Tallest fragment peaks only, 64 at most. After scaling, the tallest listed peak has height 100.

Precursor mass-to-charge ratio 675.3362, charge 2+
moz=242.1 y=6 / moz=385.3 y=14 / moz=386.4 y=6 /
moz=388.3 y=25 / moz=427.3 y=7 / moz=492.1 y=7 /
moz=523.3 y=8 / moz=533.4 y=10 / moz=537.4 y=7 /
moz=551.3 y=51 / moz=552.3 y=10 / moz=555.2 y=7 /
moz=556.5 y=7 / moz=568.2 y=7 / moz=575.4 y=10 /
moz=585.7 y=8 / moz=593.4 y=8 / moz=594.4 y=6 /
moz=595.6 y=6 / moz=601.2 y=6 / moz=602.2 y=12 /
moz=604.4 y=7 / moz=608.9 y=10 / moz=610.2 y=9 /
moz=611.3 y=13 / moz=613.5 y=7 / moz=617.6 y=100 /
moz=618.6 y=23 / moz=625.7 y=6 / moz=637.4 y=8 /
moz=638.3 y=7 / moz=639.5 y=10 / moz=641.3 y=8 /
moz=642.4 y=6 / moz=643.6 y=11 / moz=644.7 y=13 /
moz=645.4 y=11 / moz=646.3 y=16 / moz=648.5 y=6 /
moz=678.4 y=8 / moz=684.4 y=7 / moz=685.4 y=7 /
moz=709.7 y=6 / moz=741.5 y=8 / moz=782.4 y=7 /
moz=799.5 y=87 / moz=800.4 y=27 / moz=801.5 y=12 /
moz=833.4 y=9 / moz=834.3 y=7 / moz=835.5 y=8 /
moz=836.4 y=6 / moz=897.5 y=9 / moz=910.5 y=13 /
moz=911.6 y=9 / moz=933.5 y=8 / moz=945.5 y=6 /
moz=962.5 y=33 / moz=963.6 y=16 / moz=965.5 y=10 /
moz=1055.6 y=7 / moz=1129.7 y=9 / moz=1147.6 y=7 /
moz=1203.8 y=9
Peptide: RLDLGEDYPSGK
Reliability: 0.90
Theoretical neutral mass: 1348.6623 Da | Mass error: -3.3 ppm | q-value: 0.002 | Protein's organism: Homo sapiens | Neutral mass: 1348.658 Da | Peptide ends: one end was not made by the enzyme
Peaks accounted for: {"242.1": "a2", "385.3": "b3", "388.3": "y4", "533.4": "y5-H2O", "537.4": "b5-H2O", "551.3": "y5", "552.3": "y5 isotope", "648.5": "y6-H2O", "684.4": "b6", "782.4": "b7-NH3", "799.5": "b7", "800.4": "b7 isotope", "945.5": "b8-NH3", "962.5": "b8", "963.6": "b8 isotope", "965.5": "y9"}

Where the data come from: The sample analysed here came from Homo sapiens. Sample details: material: cancer cells. Peptides were produced with trypsin as the protease. Acquired on LTQ Orbitrap Velos with CID. Fragment m/z values are accurate only to about 0.5.